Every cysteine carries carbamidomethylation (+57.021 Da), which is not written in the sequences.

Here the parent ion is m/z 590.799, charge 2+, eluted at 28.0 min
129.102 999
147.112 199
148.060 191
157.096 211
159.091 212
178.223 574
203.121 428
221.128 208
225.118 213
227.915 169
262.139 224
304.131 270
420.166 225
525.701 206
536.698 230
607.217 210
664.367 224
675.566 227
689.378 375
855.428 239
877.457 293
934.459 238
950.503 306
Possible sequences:
1. GVM[Oxidation]STVGDVTAK (very likely, 90%)
Explained intensity: 35% | Bonds covered: 4 of 11 | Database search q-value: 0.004 | Species: Mycolicibacterium smegmatis | Measured neutral mass: 1179.583 Da | Residues whose order the peaks leave open: G1-V2, S4-T5, V6-A11
Peak labels: 147.112 [y1], 689.378 [y7], 877.457 [y9], 157.096 [b2], 304.131 [b3], 129.102 [a2]

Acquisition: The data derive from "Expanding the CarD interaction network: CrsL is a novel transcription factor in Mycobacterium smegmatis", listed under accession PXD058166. Source species: Mycolicibacterium smegmatis. Sample details: material: cells; genotype: wild type (untagged); time: stationary phase (24 h); medium: Middlebrook 7H9 with 0.2% glycerol and 0.05% Tween 80; extract: anti-FLAG immunoprecipitation eluate. Digestion of the proteins employed trypsin. MS2 spectra: HCD, acquired on Orbitrap Fusion Lumos.